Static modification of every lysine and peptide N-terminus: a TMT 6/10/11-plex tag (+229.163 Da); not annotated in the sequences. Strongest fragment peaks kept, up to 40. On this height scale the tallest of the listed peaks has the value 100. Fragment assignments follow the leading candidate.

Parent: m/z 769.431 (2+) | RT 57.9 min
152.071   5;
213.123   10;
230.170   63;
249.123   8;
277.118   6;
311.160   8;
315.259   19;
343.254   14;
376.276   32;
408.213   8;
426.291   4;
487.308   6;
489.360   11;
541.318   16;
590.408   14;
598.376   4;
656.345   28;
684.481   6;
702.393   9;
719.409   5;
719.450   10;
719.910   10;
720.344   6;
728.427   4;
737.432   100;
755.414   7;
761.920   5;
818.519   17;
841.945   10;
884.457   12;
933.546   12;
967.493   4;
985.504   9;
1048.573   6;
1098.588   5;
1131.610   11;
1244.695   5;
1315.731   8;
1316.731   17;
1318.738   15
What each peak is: 376.276 [y1 +K]; 489.360 [y2 +I]; 590.408 [y3 +T]; 719.450 [y4 +E]; 818.519 [y5 +V]; 933.546 [y6 +D]; 1048.573 [y7 +D]; 343.254 [b1 +L]; 720.344 [b4 +M[Oxidation]DD]; 1131.610 [y8-CH4SO]; 426.291 [b2-CH4SO]; 541.318 [b3-CH4SO]; 656.345 [b4-CH4SO]; 755.414 [b5-CH4SO]; 884.457 [b6-CH4SO]; 985.504 [b7-CH4SO]; 1098.588 [b8-CH4SO]; 315.259 [a1]; 737.432 [precursor-CH4SO++]; 230.170 [tag ion]
Plausible peptides:
- LM[Oxidation]DDVETIK - 99%
Modified residues: oxidation on M2; Theoretical neutral mass: 1536.8475 Da; Bonds covered: 8 of 8; Observed mass: 1536.847 Da

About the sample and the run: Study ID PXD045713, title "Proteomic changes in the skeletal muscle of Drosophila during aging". The origin of the sample is Drosophila melanogaster. Sample details: run type: fraction series; strain: w1118; material: thorax (skeletal muscle), male; mixed conditions: age 1 week and 8 weeks; fraction: 13. Proteins were digested with trypsin. For these measurements the instrument was Orbitrap Fusion and fragmentation was done by HCD.